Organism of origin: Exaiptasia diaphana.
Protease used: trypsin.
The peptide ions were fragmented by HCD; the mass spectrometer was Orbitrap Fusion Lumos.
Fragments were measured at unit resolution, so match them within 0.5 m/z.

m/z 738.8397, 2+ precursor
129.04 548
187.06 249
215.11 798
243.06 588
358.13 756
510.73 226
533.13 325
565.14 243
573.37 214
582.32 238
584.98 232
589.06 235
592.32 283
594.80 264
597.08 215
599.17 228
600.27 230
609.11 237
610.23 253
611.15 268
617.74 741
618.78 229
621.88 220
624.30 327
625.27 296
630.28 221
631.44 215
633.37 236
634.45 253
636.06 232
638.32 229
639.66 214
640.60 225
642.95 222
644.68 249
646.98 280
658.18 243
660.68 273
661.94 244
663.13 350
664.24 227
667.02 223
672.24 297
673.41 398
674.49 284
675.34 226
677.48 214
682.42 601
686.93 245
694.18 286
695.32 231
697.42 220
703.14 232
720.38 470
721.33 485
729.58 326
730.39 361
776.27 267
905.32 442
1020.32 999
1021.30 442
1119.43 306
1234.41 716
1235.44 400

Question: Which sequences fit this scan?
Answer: IEDVDENEEKEK
Estimated confidence: 99%
Lower-ranked matches: none in contention

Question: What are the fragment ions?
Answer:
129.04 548 y1-H2O
187.06 249 unknown
215.11 798 a2
243.06 588 b2
358.13 756 b3
510.73 226 y8++
533.13 325 y4
565.14 243 unknown
573.37 214 unknown
582.32 238 unknown
584.98 232 unknown
589.06 235 unknown
592.32 283 unknown
594.80 264 unknown
597.08 215 unknown
599.17 228 unknown
600.27 230 unknown
609.11 237 unknown
610.23 253 unknown
611.15 268 unknown
617.74 741 y10++
618.78 229 unknown
621.88 220 unknown
624.30 327 unknown
625.27 296 unknown
630.28 221 unknown
631.44 215 unknown
633.37 236 unknown
634.45 253 unknown
636.06 232 unknown
638.32 229 unknown
639.66 214 unknown
640.60 225 unknown
642.95 222 unknown
644.68 249 unknown
646.98 280 unknown
658.18 243 unknown
660.68 273 unknown
661.94 244 unknown
663.13 350 unknown
664.24 227 unknown
667.02 223 unknown
672.24 297 unknown
673.41 398 unknown
674.49 284 unknown
675.34 226 unknown
677.48 214 unknown
682.42 601 y11++
686.93 245 unknown
694.18 286 unknown
695.32 231 unknown
697.42 220 unknown
703.14 232 unknown
720.38 470 unknown
721.33 485 unknown
729.58 326 p-H2O++
730.39 361 unknown
776.27 267 y6
905.32 442 y7
1020.32 999 y8
1021.30 442 y8 M+1
1119.43 306 y9
1234.41 716 y10
1235.44 400 y10 M+1